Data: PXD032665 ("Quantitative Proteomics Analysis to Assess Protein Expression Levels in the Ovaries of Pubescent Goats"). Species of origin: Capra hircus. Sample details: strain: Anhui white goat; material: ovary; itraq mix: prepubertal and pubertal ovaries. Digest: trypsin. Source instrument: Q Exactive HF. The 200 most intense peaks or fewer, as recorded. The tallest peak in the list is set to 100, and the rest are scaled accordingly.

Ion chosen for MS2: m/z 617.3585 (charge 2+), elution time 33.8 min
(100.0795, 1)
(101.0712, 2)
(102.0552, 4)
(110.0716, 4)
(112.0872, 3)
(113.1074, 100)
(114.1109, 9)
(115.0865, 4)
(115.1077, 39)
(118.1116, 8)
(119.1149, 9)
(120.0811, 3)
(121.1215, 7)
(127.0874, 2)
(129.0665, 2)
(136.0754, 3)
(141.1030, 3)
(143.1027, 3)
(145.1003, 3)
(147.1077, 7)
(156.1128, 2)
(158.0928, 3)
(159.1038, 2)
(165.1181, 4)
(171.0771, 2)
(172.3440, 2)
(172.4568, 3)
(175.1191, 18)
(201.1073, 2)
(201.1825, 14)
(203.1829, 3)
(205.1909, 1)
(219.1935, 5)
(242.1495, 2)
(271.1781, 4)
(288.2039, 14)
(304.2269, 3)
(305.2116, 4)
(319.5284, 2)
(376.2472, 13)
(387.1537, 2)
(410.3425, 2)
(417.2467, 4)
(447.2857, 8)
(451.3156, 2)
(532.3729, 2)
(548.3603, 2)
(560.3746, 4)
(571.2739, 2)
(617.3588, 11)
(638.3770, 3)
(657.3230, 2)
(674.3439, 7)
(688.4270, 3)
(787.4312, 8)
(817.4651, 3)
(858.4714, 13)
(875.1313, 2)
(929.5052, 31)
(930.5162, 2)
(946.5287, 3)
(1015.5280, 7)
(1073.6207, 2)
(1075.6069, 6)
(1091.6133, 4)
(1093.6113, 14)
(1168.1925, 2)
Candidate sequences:
1) (itraq8)-AALGAEELR - confident
Chemical formula: C46[13C]7H92N15[15N]O17
Mass error: -0.6 ppm
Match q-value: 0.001
Residues the ladder does not order: G4-A5
Interpreted peaks:
175.1191  y(1)
288.2039  y(2)
417.2467  y(3)
674.3439  y(6)
787.4312  y(7)
858.4714  y(8)
376.2472  b(1)
447.2857  b(2)
560.3746  b(3)
688.4270  b(5)
817.4651  b(6)
946.5287  b(7)
158.0928  y(1)-NH3
271.1781  y(2)-NH3
657.3230  y(6)-NH3
532.3729  a(3)
617.3588  precursor++
242.1495  int(ALG)
387.1537  int(GAEE)
102.0552  Imm-E
112.0872  Imm-R-NH3
305.2116  cleaved tag
113.1074  tag reporter
114.1109  tag reporter
115.1077  tag reporter
118.1116  tag reporter
119.1149  tag reporter
121.1215  tag reporter